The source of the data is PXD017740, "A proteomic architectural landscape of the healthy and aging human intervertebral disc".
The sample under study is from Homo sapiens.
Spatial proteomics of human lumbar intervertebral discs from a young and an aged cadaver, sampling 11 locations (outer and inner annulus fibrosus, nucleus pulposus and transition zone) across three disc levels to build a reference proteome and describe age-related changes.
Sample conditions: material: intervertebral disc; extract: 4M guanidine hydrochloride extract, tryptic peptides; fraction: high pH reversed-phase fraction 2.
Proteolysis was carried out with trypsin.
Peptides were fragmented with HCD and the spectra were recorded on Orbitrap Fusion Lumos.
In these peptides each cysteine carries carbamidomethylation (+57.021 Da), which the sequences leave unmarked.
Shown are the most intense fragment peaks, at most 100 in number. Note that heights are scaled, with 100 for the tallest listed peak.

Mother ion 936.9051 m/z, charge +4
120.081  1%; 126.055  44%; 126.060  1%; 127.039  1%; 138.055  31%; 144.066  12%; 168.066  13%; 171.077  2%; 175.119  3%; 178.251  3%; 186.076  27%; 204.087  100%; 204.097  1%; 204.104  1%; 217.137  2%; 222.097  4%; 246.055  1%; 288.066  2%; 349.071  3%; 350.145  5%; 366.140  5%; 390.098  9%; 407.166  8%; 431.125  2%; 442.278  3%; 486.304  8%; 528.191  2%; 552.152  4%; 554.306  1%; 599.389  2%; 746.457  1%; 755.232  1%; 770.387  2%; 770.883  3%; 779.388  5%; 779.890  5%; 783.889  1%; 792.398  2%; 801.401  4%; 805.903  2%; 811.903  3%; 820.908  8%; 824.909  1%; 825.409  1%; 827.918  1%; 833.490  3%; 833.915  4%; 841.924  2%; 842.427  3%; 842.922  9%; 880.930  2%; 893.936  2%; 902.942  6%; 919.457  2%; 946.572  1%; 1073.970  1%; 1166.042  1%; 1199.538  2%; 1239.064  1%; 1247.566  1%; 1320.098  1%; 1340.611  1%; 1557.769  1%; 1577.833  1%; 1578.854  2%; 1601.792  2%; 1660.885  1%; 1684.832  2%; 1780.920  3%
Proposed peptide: MIENGSLSFLPTLR, glycosylated (about 2165 Da of glycan, composition uncertain), taking the precursor as the M+2 isotope peak
Confidence: probable
Fragment annotation: 204.09 -> HexNAc oxonium, 138.06 -> HexNAc fragment oxonium, 186.08 -> HexNAc-H2O oxonium, 168.07 -> HexNAc-2H2O oxonium, 144.07 -> HexNAc fragment oxonium, 486.30 -> y4, 366.14 -> HexHexNAc oxonium, 833.49 -> y7, 1780.92 -> Y1, 175.12 -> y1, 599.39 -> y5, 217.14 -> a2, 528.19 -> Hex2HexNAc oxonium, 1577.83 -> Y0, 120.08 -> F immonium, 746.46 -> y6, 946.57 -> y8